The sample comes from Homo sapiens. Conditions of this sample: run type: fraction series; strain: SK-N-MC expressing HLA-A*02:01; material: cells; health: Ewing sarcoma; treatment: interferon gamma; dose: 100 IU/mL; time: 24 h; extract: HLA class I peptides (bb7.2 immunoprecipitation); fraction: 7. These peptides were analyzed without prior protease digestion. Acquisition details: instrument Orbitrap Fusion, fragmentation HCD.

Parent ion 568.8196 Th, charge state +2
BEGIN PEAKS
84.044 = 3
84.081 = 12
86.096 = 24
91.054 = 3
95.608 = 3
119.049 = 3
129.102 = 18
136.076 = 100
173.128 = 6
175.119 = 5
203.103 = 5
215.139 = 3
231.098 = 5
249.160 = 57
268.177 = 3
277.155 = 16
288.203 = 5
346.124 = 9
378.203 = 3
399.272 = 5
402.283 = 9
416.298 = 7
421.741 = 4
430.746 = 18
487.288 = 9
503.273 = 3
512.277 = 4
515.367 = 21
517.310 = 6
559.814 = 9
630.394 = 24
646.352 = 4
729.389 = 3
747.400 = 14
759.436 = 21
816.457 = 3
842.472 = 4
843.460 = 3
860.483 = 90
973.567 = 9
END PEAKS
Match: YLTEDVKRL
Probability correct: 0.99
Molecular formula: C51H85N13O16
Precursor mass error: +0.8 ppm
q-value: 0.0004
Protein match: Nucleoprotein TPR (TPR, P12270)
Protein positions: 140-148
Taxon: Homo sapiens
Order taken from the database: none
Annotation: 136.08 = Y immonium | 860.48 = y(7) | 249.16 = a(2) | 630.39 = y(5) | 86.10 = L/I immonium | 759.44 = y(6) | 515.37 = y(4) | 430.75 = y(7)++ | 277.16 = b(2) | 84.08 = K-NH3 immonium | 346.12 = int TED | 973.57 = y(8) | 487.29 = y(8)++ | 559.81 = precursor-H2O++ | 416.30 = y(3) | 288.20 = y(2) | 203.10 = int TE-CO | 231.10 = int TE | 399.27 = y(3)-NH3 | 421.74 = y(7)-H2O++ | 842.47 = y(7)-H2O | 503.27 = b(8)++ | 843.46 = y(7)-NH3 | 215.14 = int LT | 378.20 = b(3) | 84.04 = E-H2O immonium